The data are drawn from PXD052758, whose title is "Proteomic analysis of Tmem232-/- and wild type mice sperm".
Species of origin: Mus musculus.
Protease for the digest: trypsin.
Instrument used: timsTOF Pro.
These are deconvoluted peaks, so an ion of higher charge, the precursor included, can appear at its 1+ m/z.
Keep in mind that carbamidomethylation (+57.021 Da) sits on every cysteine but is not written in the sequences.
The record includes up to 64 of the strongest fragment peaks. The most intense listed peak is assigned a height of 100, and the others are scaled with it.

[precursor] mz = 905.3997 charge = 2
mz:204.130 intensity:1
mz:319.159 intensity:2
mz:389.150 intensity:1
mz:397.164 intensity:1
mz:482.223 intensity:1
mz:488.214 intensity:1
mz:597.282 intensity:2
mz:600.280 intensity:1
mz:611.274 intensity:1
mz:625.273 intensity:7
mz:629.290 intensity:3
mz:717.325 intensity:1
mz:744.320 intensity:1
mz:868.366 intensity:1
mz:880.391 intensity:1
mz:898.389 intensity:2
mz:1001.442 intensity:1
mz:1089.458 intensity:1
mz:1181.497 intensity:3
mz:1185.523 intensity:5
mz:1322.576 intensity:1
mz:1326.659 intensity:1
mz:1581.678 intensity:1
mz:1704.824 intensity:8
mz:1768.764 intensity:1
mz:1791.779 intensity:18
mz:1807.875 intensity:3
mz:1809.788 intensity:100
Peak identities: y2 = 204.130, y3 = 319.159, y4 = 482.223, y5 = 629.290, y6 = 744.320, y8 = 1001.442, y10 = 1185.523, y11 = 1322.576, y13 = 1581.678, b4 = 488.214, b5 = 625.273, b8 = 880.391, b10 = 1181.497, a5 = 597.282, precursor = 1809.788
Hits:
- EVVCHPSAWDFYN[Deamidated]GK - very strong
Modifications: deamidation on N13
Explained intensity: 76%
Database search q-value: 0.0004
Protein: Angiotensin-converting enzyme (Ace, P09470)
Location: 959-973
Taxon: Mus musculus
Measured neutral mass: 1808.785 Da
Order not fixed by the main ion series: E1-V2, V3-C4, P6-S7, G14-K15